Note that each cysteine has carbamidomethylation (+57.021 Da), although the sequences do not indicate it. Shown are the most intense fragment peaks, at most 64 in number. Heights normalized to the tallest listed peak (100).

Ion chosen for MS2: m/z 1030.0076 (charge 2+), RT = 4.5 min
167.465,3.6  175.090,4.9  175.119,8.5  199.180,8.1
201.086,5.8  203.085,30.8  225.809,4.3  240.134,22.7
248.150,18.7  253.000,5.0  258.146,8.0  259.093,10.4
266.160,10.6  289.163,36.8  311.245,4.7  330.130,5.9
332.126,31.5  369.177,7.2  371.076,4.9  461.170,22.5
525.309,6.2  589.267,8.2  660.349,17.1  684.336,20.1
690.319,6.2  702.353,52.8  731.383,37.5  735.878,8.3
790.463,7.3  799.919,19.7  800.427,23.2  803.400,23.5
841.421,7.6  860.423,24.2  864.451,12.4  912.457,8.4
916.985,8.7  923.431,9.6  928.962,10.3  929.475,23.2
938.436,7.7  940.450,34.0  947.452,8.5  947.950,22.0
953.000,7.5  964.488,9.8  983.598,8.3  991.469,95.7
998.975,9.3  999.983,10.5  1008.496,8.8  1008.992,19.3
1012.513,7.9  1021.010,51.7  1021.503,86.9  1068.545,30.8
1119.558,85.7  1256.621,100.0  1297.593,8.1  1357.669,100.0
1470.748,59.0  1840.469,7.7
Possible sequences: {"MAEEKLTHKMEANKENR": 0.99}
Modifications: none; Formula: C84H143N27O29S2; Calculated mass: 2057.9986 Da; Error: +1.0 ppm; Bond coverage: 14 of 16; Source protein: Stathmin (STMN1, P16949); Residues: 96-112; Organism: Homo sapiens; Order taken from the database: N13-E15
Labelled peaks:
  175.090 a2
  175.119 y1
  201.086 internal-AE
  203.085 b2
  240.134 internal-EK-H2O
  258.146 internal-EK
  259.093 internal-EE
  266.160 internal-HK
  289.163 y2
  330.130 internal-AEE
  332.126 b3
  461.170 b4
  589.267 b5
  660.349 y5
  684.336 b6-H2O
  702.353 b6
  731.383 y6
  735.878 y12++
  799.919 y13++
  800.427 y13++ 13C
  803.400 b7
  860.423 y7
  864.451 y14++
  912.457 a8
  923.431 b8-NH3
  928.962 y15++
  940.450 b8
  964.488 y16++
  991.469 y8
  1021.010 precursor-H2O++
  1021.503 precursor-NH3++
  1068.545 b9
  1119.558 y9
  1256.621 y10
  1357.669 y11
  1470.748 y12

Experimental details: Sample species: Homo sapiens. Recorded for this sample: material: cultured colon cancer cells; method: Q Exactive LC-MS/MS. Protein digestion was performed with trypsin. Acquired with HCD fragmentation.